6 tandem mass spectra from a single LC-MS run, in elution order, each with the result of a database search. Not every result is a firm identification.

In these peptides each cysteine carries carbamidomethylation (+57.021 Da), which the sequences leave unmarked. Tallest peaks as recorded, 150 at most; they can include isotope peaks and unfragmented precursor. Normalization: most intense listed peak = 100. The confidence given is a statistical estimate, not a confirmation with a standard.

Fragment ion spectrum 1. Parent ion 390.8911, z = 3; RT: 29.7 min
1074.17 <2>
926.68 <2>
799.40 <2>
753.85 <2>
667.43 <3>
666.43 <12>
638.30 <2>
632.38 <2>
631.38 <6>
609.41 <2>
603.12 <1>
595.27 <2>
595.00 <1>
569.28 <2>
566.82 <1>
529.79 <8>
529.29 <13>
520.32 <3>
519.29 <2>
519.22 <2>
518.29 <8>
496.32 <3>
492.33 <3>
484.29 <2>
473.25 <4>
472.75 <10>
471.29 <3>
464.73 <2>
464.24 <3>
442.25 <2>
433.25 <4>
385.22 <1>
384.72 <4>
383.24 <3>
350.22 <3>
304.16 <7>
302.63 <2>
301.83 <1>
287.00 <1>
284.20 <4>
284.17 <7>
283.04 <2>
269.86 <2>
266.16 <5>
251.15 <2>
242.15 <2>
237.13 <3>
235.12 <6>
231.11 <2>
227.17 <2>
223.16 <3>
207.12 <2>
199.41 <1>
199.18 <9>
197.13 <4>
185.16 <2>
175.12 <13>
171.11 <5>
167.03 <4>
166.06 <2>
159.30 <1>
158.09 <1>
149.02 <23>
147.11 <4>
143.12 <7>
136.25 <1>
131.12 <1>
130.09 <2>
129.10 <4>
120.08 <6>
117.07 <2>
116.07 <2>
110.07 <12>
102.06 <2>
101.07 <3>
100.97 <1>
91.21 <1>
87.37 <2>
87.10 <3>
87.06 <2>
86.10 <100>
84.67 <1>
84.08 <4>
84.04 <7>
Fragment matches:
175.12	y1 +R
472.75	y7++
529.29	y8++ +L
227.17	b2 +IL
384.72	b6++
158.09	y1-NH3
799.40	y6-NH3
464.24	y7-NH3++
199.18	a2
242.15	int(LQ)
84.04	imm E-H2O
86.10	imm L/I
101.07	imm Q
102.06	imm E
87.10	imm L/I isotope
385.22	b6++ isotope
464.73	y7-NH3++ isotope
473.25	y7++ isotope
529.79	y8++ isotope
Sequence: ILQQERDLR
How sure: 0.50

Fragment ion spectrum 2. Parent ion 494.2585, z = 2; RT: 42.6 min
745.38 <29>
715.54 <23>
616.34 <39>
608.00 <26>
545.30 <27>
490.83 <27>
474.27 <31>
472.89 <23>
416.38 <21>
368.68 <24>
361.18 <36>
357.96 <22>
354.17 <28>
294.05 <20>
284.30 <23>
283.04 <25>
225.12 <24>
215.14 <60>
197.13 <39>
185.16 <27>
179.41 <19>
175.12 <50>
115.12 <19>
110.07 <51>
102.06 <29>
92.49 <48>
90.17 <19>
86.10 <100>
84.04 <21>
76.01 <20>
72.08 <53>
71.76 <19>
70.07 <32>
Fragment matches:
175.12	y1 +R
361.18	y3 +AD
474.27	y4 +L
545.30	y5 +A
616.34	y6 +A
745.38	y7 +E
225.12	b2-H2O
354.17	b3-H2O
102.06	a1
215.14	a2
84.04	imm E-H2O
86.10	imm L/I
Sequence: ELEAALADR
How sure: 0.98

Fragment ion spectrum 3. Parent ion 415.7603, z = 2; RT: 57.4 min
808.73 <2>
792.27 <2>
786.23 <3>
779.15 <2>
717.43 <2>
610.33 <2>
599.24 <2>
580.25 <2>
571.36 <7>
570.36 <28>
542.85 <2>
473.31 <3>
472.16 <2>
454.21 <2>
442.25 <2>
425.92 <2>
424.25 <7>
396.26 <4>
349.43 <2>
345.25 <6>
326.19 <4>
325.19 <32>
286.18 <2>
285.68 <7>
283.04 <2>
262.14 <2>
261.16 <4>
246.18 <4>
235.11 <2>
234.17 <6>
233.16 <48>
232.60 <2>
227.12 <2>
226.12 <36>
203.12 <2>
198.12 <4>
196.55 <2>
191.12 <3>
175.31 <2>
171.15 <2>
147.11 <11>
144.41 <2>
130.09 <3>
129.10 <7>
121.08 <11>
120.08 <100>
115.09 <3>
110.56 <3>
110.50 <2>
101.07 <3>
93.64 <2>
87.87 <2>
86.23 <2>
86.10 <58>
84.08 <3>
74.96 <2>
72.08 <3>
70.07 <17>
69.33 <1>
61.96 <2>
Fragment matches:
147.11	y1 +K
246.18	y2 +V
345.25	y3 +V
473.31	y4 +Q
570.36	y5 +P
285.68	y5++
717.43	y6 +F
261.16	b2 +LF
129.10	y1-H2O
130.09	y1-NH3
233.16	a2
198.12	int(PQ-CO)
226.12	int(PQ)
325.19	int(PQV)
424.25	int(PQVV)
70.07	imm P
72.08	imm V
84.08	imm K-NH3
86.10	imm L/I
101.07	imm Q
120.08	imm F
121.08	imm F isotope
227.12	int(PQ) isotope
234.17	a2 isotope
286.18	y5++ isotope
326.19	int(PQV) isotope
571.36	y5 isotope
Sequence: LFPQVVK
How sure: 0.95

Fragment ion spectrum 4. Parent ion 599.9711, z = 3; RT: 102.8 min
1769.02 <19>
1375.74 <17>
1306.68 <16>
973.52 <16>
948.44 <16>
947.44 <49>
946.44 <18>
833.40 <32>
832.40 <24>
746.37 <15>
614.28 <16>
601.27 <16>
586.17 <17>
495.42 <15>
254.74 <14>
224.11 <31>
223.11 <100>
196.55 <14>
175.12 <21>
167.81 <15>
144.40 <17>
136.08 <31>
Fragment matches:
175.12	y1 +R
746.37	b6
833.40	b7 +S
947.44	b8 +N
948.44	b8 isotope
Sequence: QSTSRWSNVFGGKSTR
How sure: 0.55

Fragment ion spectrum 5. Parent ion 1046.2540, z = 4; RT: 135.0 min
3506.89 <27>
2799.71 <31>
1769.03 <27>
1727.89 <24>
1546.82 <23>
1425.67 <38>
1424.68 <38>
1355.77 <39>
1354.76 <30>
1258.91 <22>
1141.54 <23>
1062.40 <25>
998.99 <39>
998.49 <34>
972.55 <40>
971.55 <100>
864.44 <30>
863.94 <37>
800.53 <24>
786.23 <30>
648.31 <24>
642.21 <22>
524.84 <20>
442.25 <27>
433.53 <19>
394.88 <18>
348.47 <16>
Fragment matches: no assignments
Sequence: no reliable match

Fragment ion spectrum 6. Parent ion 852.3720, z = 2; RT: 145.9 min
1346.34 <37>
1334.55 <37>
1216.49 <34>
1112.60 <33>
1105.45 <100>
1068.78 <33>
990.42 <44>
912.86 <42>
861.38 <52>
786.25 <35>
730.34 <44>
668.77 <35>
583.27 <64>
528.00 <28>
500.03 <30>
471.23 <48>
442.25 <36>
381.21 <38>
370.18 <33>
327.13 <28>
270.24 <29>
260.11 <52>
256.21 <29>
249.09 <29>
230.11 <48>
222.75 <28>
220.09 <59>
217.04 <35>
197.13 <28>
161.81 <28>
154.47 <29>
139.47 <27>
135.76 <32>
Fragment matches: no assignments
Sequence: no peptide assigned

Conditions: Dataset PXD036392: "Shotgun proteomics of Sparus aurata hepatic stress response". The sample under study is from Sparus aurata. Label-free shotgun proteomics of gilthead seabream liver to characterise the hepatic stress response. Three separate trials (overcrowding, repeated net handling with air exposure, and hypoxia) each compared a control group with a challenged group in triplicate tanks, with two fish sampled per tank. Experimental condition: material: liver; trial: net handling; time: 45 days. The sample was digested using trypsin. The experiment used Q Exactive as its mass spectrometer.